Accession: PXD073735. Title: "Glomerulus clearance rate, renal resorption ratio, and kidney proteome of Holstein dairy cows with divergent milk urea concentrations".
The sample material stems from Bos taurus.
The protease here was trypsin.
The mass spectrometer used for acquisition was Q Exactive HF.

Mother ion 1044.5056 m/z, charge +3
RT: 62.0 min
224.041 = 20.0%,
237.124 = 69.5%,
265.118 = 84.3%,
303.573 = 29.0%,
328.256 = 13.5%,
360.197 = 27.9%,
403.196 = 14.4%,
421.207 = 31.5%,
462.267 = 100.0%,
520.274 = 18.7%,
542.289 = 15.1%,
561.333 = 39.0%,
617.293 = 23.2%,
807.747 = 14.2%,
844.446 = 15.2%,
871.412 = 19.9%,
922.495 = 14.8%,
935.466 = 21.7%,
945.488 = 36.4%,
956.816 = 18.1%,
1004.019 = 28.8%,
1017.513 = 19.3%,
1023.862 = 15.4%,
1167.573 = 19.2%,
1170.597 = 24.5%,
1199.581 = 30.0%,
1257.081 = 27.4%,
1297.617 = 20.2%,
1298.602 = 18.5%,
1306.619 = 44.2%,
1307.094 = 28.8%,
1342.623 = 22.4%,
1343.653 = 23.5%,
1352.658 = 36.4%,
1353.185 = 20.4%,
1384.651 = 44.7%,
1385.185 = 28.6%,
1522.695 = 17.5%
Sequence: TYVGVVDGEDEKASPQLMEIM(ox)NHVLGQR
How sure: leaning, 80%
Also possible: TYVGVVDGEDEKASPQLM(ox)EIMNHVLGQR [doubtful, 5%]
Too few site-determining ions to place the modification firmly.
Source protein: Villin-1 (VIL1, Q3SZP7)
Taxon: Bos taurus
Measured neutral mass: 3130.495 Da
Identified fragments under the best match: a2 = 237.124, b2 = 265.118, y3 = 360.197, b4-H2O = 403.196, b4 = 421.207, b5 = 520.274, y9²⁺ = 542.289, y21-CH4SO²⁺ = 1167.573, y21²⁺ = 1199.581, y22²⁺ = 1257.081, y23-H2O²⁺ = 1297.617, y23²⁺ = 1306.619, y11 = 1343.653, y25-CH4SO²⁺ = 1352.658, y25²⁺ = 1384.651